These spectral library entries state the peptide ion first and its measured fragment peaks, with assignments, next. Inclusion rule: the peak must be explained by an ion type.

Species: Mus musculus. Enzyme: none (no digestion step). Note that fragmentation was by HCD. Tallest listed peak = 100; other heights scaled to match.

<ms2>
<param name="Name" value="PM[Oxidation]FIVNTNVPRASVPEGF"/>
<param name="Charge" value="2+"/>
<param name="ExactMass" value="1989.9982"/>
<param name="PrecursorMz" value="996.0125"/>
<mass_to_charge>102.056 120.081 181.098 245.096 284.125 328.167 392.165 449.205 477.255 505.250 604.318 959.497 964.010 1058.567 1172.610 1273.658 1387.702 1478.817 1486.770 1542.816 1599.854 1600.858 1746.926</mass_to_charge>
<height>19 48 25 100 10 11 56 93 21 46 22 57 12 10 16 20 42 11 40 23 9 11 18</height>
<assignment>"imm(E)" "imm(F)" "b(2)-CH4SO" "b(2)" "int(PEG)" "b(3)-CH4SO" "b(3)" "y(4)" "a(4)" "b(4)" "b(5)" "y(9)" "parent-CH4SO^2+" "y(10)" "y(11)" "y(12)" "y(13)" "b(14)-CH4SO" "y(14)" "b(14)" "y(15)" "y(15) 13C" "y(16)"</assignment>
</ms2>
Assignment confidence: high, 99%

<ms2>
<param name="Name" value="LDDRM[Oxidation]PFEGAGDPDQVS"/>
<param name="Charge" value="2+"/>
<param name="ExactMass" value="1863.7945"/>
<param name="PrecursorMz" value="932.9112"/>
<mass_to_charge>101.072 102.056 106.051 120.081 186.088 187.108 201.124 205.119 229.119 244.094 315.167 333.178 341.147 440.215 500.249 528.232 545.258 647.284 660.783 766.824 830.852 880.386 891.405 956.450 1020.448 1148.508 1205.530 1256.559 1320.558 1532.637</mass_to_charge>
<height>22 21 13 17 9 36 12 12 10 14 11 10 100 32 9 12 44 25 16 10 27 20 19 9 32 26 12 38 94 11</height>
<assignment>"imm(Q)" "imm(E)" "y(1)" "imm(F)" "int(GAG)" "y(2)-H2O" "a(2)" "y(2)" "b(2)" "int(AGD)" "y(3)-H2O" "y(3)" "int(PDQ)" "int(PDQV)" "b(4)" "y(5)-NH3" "y(5)" "b(5)" "b(12)^2+" "b(14)^2+" "b(15)^2+" "b(16)^2+" "b(7)" "b(8)-CH4SO" "b(8)" "b(10)" "b(11)" "b(12)-CH4SO" "b(12)" "b(14)"</assignment>
</ms2>
Assignment confidence: high, 99%

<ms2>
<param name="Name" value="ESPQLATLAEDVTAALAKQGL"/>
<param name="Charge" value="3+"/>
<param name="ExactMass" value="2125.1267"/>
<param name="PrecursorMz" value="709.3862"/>
<mass_to_charge>101.072 102.056 132.103 189.124 199.072 217.083 226.119 244.130 256.166 299.172 300.157 313.152 316.115 317.183 328.199 339.204 410.241 424.184 428.252 445.279 516.316 537.269 555.279 608.306 626.317 629.400 700.438 727.365 771.475 822.438 840.450 872.523 911.488</mass_to_charge>
<height>32 47 40 33 17 23 96 28 21 34 19 17 34 30 17 33 32 38 22 84 100 33 28 28 45 63 86 19 45 23 21 59 17</height>
<assignment>"imm(Q)" "a(1)" "y(1)" "y(2)" "b(2)-H2O" "b(2)" "int(TAA-H2O)" "int(TAA)" "int(AAL)" "y(3)-H2O" "y(3)-NH3" "int(SPQ)" "int(AED)" "y(3)" "int(AKQ)" "int(PQL)" "int(PQLA)" "b(4)-H2O" "y(4)-NH3" "y(4)" "y(5)" "b(5)-H2O" "b(5)" "b(6)-H2O" "b(6)" "y(6)" "y(7)" "b(7)" "y(8)" "b(8)-H2O" "b(8)" "y(9)" "b(9)"</assignment>
</ms2>
Assignment confidence: high, 99%

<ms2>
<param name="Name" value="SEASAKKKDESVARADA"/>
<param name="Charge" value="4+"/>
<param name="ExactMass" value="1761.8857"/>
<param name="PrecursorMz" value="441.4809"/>
<mass_to_charge>102.056 189.088 217.083 414.211 432.221 473.255 492.600 503.259 516.279 559.292 581.292 595.314 602.327 689.359 694.880 738.395</mass_to_charge>
<height>12 100 53 8 10 13 28 75 99 26 11 8 16 12 8 7</height>
<assignment>"imm(E)" "a(2)" "b(2)" "y(4)-H2O" "y(4)" "b(9)^2+" "y(14)^3+" "y(5)" "y(15)^3+" "y(16)^3+" "b(11)^2+" "y(11)^2+" "y(6)" "y(7)" "y(13)^2+" "y(14)^2+"</assignment>
</ms2>
Assignment confidence: high, 99%